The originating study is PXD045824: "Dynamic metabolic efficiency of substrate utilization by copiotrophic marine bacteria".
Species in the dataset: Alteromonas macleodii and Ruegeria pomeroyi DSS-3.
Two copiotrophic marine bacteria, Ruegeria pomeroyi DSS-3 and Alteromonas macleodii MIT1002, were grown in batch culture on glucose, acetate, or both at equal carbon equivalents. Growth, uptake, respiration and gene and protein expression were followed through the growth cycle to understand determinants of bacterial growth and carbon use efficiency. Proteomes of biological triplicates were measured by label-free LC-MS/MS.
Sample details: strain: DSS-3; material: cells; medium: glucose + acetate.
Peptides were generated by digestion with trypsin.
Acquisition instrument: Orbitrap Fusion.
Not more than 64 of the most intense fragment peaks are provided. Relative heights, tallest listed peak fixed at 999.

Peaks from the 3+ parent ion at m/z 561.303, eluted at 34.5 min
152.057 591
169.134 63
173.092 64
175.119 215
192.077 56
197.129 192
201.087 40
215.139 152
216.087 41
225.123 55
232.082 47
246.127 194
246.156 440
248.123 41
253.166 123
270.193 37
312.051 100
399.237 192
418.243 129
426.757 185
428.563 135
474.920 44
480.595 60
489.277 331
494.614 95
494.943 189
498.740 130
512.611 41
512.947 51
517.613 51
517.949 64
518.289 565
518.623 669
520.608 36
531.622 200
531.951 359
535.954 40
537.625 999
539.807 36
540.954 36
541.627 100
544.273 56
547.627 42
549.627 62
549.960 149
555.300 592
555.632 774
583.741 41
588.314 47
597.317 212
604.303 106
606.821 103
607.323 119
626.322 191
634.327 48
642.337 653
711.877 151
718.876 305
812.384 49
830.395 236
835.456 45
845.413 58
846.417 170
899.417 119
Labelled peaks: y2 +RA 246.156 | y4 +KD 489.277 | y5 +D 604.303 | y7 +PE 830.395 | y9 2+ +TR 544.273 | y11 2+ +PV 642.337 | y11 3+ 428.563 | y12 3+ +R 480.595 | y13 3+ +L 518.289 | b3 +ELR 399.237 | b7 2+ 426.757 | b9 2+ +PE 539.807 | b10 2+ +D 597.317 | b12 2+ +KD 718.876 | y7-H2O 812.384 | y12-NH3 2+ 711.877 | b2-H2O 225.123 | b7-NH3 2+ 418.243 | b10-H2O 2+ 588.314 | a2 215.139 | precursor-H2O 3+ 555.300 | precursor-NH3 3+ 555.632 | PV-CO internal 169.134 | PV internal 197.129 | LR internal 270.193 | y13 3+ iso1 518.623
Putative peptide: ELRPVTRPEDKDRA
Confidence: 90%
Modified residues: none; Theoretical neutral mass: 1680.8907 Da; Intensity explained: 56%; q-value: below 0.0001; Protein match: Penicillin-binding protein 2 (pbpA, Q5LWC5); Position in protein: 635-648; Taxon: Ruegeria pomeroyi; Residues the ladder does not order: P4-V5, T6-R7, P8-E9, K11-D12, R13-A14